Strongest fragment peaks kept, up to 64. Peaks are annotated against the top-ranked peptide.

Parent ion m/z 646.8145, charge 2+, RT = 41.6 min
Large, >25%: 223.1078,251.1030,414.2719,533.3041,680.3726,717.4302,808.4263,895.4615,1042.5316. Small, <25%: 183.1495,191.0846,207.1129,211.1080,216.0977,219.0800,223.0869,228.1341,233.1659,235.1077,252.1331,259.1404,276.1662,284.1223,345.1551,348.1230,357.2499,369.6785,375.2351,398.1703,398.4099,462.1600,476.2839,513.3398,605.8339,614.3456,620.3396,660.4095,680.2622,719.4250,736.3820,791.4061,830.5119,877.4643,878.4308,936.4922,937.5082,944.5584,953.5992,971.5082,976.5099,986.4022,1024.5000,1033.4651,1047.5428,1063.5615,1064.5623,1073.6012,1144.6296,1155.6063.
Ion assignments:
276.1662  y2
375.2351  y3
476.2839  y4
533.3041  y5
680.3726  y6
808.4263  y7
895.4615  y8
1042.5316  y9
251.1030  b2
398.1703  b3
259.1404  y2-17
791.4061  y7-17
878.4308  y8-17
223.1078  a2
207.1129  int(FS-28)
216.0977  int(SQ)
235.1077  int(FS)
Rank 1: SYFSQFGTVTR (probable)
Modifications: none
Molecular formula: C59H85N15O18
Calculated monoisotopic mass: 1291.6197 Da
Precursor error: -4.1 ppm
Share of listed intensity explained: 59%
From protein: MKI67 FHA domain-interacting nucleolar phosphoprotein (NIFK, Q9BYG3)
Organism: Homo sapiens
Precursor neutral mass: 1291.614 Da
Order not shown by the fragments: S1-Y2, T10-R11

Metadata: Sampled organism(s): Homo sapiens. The sample: run type: fraction series; material: cell lysate tryptic digest; method: 2D SCX-RP UHPLC-MS/MS, short gradients; fraction: SCX 20 mM salt step. Fragmentation was done with HCD.